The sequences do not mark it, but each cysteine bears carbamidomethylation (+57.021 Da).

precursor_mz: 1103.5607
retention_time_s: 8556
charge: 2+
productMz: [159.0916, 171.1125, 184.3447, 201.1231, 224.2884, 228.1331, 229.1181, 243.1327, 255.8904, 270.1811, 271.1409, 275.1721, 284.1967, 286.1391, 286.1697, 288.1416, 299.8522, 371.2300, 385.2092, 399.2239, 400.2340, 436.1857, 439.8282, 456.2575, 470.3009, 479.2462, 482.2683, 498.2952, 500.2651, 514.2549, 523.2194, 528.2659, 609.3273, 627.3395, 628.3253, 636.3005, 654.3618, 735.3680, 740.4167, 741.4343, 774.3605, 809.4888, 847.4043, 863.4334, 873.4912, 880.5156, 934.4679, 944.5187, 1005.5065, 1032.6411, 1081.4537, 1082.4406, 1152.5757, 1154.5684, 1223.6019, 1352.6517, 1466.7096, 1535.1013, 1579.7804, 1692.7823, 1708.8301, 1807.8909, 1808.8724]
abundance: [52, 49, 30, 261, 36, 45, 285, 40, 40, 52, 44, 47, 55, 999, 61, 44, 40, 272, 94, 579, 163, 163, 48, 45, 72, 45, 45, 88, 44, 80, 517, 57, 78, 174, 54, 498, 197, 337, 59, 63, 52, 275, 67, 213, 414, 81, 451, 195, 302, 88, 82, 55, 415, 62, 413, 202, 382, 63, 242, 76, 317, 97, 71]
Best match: DIGLVELNEAFAAQVLSCQ[Deamidated]K, confident, 99%
Modifications: deamidation on Q19; Chemical formula: C96H156N24O33S; Theoretical neutral mass: 2205.0987 Da; Error: +3.7 ppm; Explained intensity: 73%; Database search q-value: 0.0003; Species: Bdellovibrio bacteriovorus
Assigned peaks: 171.1125 [internal IG]; 201.1231 [a2]; 228.1331 [internal LN]; 229.1181 [b2]; 243.1327 [internal EL]; 270.1811 [internal GLV]; 271.1409 [internal AAQ]; 284.1967 [internal IGL]; 286.1391 [b3]; 371.2300 [a4]; 399.2239 [b4]; 436.1857 [y3]; 470.3009 [a5]; 498.2952 [b5]; 523.2194 [y4]; 609.3273 [b6-18]; 627.3395 [b6]; 636.3005 [y5]; 735.3680 [y6]; 740.4167 [b7]; 863.4334 [y7]; 934.4679 [y8]; 1005.5065 [y9]; 1152.5757 [y10]; 1223.6019 [y11]; 1352.6517 [y12]; 1466.7096 [y13]; 1579.7804 [y14]; 1708.8301 [y15]; 1807.8909 [y16]

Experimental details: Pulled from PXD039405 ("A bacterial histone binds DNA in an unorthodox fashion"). The study tests whether the histone-fold protein Bd0055 is an abundant chromatin component in the predatory bacterium Bdellovibrio bacteriovorus. Label-free proteomics was done on whole cell extracts of attack-phase cells and on sucrose-gradient fractions (soluble top fraction versus nucleoid fraction) to measure protein abundance and nucleoid enrichment. This deposit holds whole cell extract runs and top-fraction runs, each in duplicate. Recorded for this sample: organism: Bdellovibrio bacteriovorus; material: cells; extract: whole cell extract; method: Q Exactive, HCD, 120 min gradient. Proteins were cut into peptides with trypsin. How were the ions fragmented? By HCD.